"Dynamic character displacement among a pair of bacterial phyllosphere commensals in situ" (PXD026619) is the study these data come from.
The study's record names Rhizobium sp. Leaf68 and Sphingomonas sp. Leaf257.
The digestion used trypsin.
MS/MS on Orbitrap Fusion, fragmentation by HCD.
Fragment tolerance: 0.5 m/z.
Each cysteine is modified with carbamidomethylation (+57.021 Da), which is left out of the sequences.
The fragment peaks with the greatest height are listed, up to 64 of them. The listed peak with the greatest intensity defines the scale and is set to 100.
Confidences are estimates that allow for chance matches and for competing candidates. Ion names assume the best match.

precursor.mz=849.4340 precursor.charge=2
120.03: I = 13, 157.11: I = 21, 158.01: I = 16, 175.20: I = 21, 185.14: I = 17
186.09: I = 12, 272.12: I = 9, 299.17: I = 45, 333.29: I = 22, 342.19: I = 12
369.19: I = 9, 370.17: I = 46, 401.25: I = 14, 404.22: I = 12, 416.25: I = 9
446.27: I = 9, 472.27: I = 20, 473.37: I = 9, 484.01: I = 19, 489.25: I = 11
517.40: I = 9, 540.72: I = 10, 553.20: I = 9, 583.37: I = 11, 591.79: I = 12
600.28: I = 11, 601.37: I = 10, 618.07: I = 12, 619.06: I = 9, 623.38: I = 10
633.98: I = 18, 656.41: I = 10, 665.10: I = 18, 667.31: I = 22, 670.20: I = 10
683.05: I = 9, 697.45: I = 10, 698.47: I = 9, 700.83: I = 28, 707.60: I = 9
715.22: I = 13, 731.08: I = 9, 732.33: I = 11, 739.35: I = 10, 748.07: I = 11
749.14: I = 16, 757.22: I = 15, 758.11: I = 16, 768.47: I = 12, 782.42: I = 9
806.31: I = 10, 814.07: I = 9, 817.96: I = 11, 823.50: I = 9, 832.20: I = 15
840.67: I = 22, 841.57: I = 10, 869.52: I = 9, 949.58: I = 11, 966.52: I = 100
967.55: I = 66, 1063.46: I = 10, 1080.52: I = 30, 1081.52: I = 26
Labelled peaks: 175.20 [y1 +R]; 553.20 [y4 +SYK]; 667.31 [y5 +N]; 768.47 [y6 +T]; 869.52 [y7 +T]; 966.52 [y8 +P]; 1080.52 [y9 +N]; 814.07 [y14^2]; 185.14 [b2 +AL]; 299.17 [b3 +N]; 370.17 [b4 +A]; 517.40 [b5 +F]; 732.33 [b7 +TN]; 600.28 [b6-H2O]; 342.19 [a4]; 489.25 [a5]; 157.11 [a2 or y1-H2O]; 840.67 [parent-H2O^2]; 120.03 [immonium F]; 967.55 [y8 13C]
Candidates, best first:
1) ALNAFTNPTTNSYKR (0.50)
2) AINAFTNPTTNSYKR (0.50)
The sequence fits with Ile and with Leu.
Observed mass: 1696.853 Da